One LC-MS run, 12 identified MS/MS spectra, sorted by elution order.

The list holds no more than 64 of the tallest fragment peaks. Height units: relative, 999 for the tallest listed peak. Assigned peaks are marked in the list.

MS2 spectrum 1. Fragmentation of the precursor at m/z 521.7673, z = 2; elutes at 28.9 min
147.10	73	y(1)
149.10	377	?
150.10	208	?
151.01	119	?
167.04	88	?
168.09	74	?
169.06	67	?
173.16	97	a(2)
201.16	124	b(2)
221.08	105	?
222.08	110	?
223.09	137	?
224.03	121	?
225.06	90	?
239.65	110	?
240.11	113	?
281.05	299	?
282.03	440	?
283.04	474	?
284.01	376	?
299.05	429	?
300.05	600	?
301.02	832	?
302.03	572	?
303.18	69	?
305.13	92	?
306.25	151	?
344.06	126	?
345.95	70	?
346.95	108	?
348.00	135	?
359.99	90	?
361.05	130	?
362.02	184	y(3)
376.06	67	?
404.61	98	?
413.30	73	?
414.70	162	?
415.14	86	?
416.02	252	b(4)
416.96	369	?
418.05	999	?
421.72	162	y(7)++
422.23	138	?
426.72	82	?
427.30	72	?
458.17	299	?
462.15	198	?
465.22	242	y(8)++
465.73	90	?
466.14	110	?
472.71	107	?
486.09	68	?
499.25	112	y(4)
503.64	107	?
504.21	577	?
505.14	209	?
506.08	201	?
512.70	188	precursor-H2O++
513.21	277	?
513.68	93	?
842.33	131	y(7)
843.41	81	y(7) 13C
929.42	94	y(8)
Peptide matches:
* LSSQQHTNK | fairly high

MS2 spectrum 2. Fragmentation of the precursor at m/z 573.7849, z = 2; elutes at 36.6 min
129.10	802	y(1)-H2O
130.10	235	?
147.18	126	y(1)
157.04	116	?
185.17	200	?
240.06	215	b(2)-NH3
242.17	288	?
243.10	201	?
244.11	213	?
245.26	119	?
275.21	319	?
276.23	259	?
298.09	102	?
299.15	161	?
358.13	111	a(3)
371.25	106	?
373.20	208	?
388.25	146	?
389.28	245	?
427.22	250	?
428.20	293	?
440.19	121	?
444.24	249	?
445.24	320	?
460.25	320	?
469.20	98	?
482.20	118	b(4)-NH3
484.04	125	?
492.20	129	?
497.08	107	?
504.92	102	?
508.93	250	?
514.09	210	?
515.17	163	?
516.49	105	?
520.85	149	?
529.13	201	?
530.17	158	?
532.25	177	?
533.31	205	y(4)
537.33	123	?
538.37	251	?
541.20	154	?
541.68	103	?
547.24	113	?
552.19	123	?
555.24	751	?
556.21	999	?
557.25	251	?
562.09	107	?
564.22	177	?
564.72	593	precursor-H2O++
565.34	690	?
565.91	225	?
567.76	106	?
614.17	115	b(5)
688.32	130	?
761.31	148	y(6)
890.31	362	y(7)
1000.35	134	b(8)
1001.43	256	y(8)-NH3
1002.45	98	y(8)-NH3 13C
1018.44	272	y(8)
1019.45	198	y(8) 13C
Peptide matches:
* KQELDEQEK | high

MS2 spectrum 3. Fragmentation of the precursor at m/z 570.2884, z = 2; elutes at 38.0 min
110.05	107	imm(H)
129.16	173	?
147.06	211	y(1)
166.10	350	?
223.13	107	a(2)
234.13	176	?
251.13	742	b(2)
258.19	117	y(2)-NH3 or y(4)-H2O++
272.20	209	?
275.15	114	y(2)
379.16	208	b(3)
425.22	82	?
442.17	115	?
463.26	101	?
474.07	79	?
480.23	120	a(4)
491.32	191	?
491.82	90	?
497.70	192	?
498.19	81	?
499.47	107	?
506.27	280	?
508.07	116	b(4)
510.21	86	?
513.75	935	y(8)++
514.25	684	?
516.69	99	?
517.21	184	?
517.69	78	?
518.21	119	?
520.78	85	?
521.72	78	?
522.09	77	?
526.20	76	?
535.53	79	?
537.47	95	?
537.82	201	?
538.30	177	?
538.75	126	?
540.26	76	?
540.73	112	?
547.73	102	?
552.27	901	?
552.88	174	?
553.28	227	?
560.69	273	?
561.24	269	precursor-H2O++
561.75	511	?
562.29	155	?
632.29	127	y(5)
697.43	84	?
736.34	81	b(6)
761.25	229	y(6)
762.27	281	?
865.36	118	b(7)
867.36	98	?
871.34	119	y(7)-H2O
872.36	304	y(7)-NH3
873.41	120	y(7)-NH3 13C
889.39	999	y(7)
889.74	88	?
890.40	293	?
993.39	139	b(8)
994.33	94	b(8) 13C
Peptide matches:
* IHQEVEEQK | high

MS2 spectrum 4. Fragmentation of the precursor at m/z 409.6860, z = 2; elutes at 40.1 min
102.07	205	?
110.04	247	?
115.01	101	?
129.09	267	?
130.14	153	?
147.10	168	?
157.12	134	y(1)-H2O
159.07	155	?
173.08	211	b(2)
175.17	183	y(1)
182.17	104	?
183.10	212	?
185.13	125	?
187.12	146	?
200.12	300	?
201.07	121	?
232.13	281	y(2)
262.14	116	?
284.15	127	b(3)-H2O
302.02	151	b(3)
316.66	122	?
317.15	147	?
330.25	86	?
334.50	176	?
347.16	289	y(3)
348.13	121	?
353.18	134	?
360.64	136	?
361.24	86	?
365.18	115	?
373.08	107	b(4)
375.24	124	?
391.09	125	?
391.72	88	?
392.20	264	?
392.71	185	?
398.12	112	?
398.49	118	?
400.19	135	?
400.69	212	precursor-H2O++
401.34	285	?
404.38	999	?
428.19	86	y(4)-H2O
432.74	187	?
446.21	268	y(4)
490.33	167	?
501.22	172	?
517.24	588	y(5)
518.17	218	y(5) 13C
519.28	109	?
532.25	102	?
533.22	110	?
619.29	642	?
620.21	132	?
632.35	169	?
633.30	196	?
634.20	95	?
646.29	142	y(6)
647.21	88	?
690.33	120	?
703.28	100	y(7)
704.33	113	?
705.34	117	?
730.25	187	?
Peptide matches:
* DGEAVDGR | high

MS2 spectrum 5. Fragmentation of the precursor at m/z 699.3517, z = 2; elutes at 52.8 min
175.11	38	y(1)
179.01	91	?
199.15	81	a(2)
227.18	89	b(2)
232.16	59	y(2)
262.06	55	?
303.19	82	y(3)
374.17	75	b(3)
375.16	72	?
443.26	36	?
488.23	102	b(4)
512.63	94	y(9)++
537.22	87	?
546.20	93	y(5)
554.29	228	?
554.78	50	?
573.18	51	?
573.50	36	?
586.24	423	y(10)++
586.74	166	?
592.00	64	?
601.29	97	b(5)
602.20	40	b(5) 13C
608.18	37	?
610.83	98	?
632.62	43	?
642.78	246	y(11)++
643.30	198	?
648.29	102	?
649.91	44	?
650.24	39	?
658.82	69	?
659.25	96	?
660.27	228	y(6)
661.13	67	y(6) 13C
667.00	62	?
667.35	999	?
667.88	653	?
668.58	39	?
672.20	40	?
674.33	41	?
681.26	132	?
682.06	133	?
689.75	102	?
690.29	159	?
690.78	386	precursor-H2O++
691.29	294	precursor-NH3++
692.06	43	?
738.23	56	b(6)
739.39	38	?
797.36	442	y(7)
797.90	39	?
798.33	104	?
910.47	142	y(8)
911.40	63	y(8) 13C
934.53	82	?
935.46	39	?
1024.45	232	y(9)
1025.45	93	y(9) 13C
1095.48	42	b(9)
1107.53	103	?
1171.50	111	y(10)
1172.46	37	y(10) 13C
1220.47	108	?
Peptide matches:
* ILM[+15.9949]NLHNNEAGR | high

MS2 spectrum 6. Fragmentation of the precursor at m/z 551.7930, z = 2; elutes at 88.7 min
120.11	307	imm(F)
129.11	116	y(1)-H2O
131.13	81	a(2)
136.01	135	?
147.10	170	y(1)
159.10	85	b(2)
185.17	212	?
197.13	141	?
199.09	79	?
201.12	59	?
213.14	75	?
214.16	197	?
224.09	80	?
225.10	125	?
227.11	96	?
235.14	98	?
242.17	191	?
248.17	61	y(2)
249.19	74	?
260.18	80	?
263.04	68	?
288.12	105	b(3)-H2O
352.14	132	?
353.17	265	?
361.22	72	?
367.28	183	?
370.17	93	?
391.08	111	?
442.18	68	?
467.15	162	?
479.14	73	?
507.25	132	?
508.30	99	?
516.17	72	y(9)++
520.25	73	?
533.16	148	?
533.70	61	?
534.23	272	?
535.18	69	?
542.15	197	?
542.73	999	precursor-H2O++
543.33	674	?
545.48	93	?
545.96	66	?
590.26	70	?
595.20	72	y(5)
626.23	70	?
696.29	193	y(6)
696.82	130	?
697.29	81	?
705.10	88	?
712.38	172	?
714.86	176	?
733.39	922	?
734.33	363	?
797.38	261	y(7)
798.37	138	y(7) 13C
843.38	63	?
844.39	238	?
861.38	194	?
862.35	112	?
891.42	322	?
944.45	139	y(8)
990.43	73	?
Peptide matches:
* ASFTTFTVTK | fairly high
* EEEKPVMLK | very low
More than one peptide fits the precursor and some of the fragments.

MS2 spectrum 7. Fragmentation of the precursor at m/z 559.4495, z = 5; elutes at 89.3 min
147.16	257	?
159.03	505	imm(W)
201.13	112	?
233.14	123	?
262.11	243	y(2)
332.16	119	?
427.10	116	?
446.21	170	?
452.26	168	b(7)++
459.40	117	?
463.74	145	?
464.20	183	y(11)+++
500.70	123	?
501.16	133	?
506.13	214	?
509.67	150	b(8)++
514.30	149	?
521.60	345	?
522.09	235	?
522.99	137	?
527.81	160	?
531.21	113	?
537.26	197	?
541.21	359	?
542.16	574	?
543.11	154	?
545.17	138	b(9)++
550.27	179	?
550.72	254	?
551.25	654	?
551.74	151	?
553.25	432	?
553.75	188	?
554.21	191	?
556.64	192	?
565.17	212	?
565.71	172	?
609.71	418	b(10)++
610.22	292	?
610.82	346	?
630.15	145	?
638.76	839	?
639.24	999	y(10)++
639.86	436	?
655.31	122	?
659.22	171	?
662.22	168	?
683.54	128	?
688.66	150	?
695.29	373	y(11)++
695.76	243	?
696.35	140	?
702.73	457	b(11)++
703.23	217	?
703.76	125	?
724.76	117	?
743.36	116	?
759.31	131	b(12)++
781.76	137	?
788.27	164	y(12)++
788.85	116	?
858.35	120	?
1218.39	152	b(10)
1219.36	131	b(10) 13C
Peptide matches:
* VKHEM[+15.9949]DFDAEWLFENHDEKDSR | fairly high

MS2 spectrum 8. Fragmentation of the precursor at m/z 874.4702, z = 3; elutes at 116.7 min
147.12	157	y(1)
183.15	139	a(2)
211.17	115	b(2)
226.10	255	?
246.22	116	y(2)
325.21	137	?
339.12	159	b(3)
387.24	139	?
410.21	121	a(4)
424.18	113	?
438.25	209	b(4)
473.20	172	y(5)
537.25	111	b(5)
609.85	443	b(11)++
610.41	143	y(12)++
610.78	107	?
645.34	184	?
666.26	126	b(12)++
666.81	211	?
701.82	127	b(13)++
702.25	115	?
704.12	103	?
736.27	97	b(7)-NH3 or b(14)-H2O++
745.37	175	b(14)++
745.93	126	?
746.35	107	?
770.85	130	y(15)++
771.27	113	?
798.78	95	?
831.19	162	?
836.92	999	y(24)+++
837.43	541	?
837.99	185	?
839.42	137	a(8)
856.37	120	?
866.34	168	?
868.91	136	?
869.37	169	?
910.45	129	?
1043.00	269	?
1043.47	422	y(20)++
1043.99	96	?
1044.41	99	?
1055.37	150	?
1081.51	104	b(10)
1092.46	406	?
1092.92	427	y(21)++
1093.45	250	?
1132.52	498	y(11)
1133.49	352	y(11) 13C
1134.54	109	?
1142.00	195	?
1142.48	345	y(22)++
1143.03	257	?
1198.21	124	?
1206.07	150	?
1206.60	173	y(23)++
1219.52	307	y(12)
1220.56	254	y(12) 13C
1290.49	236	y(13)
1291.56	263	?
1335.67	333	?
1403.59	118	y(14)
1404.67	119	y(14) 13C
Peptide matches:
* IPQVVSENTIHLASPTFQADAGVVK | high

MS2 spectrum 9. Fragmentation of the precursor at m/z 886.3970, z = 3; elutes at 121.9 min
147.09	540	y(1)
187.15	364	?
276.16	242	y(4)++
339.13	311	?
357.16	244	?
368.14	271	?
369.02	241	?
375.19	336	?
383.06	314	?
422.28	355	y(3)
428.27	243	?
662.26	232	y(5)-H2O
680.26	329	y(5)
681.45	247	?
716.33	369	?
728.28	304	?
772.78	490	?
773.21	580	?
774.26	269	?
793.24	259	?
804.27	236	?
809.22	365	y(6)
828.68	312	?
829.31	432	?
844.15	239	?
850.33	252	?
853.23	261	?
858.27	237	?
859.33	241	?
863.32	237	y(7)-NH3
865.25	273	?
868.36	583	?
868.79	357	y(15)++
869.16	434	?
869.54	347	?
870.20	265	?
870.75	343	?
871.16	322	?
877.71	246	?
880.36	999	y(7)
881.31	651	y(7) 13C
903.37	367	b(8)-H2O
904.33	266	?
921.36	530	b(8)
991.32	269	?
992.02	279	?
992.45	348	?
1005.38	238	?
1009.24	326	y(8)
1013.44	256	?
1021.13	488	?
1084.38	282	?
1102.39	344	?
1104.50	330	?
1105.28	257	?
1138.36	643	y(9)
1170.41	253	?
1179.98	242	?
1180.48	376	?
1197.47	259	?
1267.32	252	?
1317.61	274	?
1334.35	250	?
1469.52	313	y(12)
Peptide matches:
* TTQSLQDFPVADSEEEAEEEFQK | high

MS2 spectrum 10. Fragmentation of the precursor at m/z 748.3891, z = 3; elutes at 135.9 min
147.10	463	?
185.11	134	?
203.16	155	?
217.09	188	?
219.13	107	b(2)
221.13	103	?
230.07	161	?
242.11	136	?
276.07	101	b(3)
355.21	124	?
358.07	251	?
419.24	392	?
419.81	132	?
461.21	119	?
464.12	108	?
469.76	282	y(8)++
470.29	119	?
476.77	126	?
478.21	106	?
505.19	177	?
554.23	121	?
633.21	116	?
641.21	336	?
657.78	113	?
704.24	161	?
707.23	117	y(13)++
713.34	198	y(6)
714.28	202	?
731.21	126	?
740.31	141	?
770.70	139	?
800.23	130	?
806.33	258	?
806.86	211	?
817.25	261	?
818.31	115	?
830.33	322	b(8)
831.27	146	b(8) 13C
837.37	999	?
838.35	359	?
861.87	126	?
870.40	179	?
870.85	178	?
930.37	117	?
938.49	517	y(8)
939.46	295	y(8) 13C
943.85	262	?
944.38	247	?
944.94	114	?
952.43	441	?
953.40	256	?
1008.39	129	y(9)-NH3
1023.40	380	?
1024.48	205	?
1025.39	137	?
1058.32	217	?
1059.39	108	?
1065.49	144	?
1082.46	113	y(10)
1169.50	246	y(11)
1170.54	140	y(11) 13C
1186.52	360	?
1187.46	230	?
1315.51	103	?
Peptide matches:
* M[+15.9949]AGILDVNPFSGSPQSPQLIR | fairly high

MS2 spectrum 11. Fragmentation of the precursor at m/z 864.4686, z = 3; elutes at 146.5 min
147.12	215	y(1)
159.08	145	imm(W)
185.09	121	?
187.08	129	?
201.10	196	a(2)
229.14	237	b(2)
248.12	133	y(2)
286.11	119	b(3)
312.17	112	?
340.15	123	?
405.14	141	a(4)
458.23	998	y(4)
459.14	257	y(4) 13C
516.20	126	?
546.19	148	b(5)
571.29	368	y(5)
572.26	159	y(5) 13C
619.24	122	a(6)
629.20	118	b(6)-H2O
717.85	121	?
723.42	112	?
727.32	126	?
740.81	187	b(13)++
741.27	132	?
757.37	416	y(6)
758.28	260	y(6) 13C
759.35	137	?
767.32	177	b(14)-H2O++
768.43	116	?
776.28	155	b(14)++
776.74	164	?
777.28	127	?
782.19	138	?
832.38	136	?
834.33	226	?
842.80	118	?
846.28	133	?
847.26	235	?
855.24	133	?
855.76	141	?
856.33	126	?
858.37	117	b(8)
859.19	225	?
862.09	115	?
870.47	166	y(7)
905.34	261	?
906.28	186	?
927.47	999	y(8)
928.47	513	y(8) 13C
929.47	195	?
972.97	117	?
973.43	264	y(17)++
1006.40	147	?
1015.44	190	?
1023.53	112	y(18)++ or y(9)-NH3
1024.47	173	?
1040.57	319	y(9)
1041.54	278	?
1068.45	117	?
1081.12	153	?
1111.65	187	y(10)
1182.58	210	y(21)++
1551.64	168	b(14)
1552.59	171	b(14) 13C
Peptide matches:
* VEGFLTPNKYDSEAIGLWLPLTK | fairly high

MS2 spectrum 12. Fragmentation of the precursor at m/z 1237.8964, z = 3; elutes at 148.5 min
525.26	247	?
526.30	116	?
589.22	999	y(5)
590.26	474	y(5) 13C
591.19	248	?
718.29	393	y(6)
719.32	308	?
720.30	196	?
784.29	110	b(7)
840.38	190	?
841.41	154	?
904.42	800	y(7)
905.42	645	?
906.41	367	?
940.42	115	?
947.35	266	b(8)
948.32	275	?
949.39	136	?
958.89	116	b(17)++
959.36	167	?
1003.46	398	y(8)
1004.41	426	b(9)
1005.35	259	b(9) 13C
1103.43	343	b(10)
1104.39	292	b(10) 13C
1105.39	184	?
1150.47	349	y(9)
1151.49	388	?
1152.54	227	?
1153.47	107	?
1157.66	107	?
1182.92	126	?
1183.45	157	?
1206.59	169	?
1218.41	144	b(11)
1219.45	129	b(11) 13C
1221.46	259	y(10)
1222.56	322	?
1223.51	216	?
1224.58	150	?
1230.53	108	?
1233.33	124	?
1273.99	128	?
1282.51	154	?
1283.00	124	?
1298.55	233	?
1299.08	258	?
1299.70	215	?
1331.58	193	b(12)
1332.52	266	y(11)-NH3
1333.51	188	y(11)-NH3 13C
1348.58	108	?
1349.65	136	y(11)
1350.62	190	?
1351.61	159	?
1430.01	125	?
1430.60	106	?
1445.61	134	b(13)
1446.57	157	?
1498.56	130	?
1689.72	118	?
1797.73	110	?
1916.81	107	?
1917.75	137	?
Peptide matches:
* HAQGGM[+15.9949]WYGVDINNENIADNFQAFVWEPAM[+15.9949]VR | fairly high

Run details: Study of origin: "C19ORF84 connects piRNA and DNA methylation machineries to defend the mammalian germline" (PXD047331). The sample analysed here came from Mus musculus. Proteins were cut into peptides with trypsin. MS/MS on Orbitrap Fusion Lumos, fragmentation by HCD. MS2 resolution: low (0.5 m/z tolerance).